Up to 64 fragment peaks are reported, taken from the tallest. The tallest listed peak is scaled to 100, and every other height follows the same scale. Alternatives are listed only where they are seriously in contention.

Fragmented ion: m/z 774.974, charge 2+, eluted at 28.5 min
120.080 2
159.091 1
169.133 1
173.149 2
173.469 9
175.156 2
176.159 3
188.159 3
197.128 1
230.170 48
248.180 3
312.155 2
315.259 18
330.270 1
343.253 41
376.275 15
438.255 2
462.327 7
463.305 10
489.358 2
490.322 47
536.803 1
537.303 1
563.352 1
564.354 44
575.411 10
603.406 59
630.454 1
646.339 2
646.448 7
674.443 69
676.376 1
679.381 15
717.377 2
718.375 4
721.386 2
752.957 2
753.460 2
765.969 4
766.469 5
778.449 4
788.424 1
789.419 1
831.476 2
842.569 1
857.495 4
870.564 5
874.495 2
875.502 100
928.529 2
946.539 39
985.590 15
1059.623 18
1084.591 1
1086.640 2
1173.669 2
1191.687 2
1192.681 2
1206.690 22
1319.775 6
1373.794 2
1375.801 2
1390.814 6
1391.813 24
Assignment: (tmt)-LFLAPVDTSK(tmt)
Match confidence: firm
Elemental formula: C67[13C]8H123N13[15N]2O19; Explained intensity: 87%; Cleavages seen: 9 of 9; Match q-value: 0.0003; Protein match: Methyltransferase-like protein (CTHT_0029030, G0S816); Protein's organism: Chaetomium thermophilum; Precursor neutral mass: 1547.933 Da; Residues whose order the peaks leave open: none
Explained peaks:
y1: 376.275
y2: 463.305
y3: 564.354
y4: 679.381
y5: 778.449
y6: 875.502
y6^2: 438.255
y7: 946.539
y8: 1059.623
y9: 1206.690
b1: 343.253
b2: 490.322
b3: 603.406
b4: 674.443
b6: 870.564
b7: 985.590
b8: 1086.640
b9: 1173.669
y6-18: 857.495
y7-18: 928.529
a1: 315.259
a2: 462.327
a3: 575.411
a4: 646.448
a6: 842.569
p-18^2: 765.969
int. PV-28: 169.133
int. PV: 197.128
int. PVD: 312.155
Imm-F: 120.080
tag ion: 230.170
p-18^2 isotope: 766.469

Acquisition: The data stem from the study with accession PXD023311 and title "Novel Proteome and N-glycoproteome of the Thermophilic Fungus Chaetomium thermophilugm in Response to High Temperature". Material from Thermochaetoides thermophila was analysed. Sample details: strain: CGMCC 3.17990; material: mycelium; medium: CCM medium; time: 3 days growth; temperature: 30, 50 and 55 °C mixed in one TMT set; fraction: 1. Peptides were produced with trypsin as the protease. How were the spectra acquired? On Q Exactive Plus, using HCD.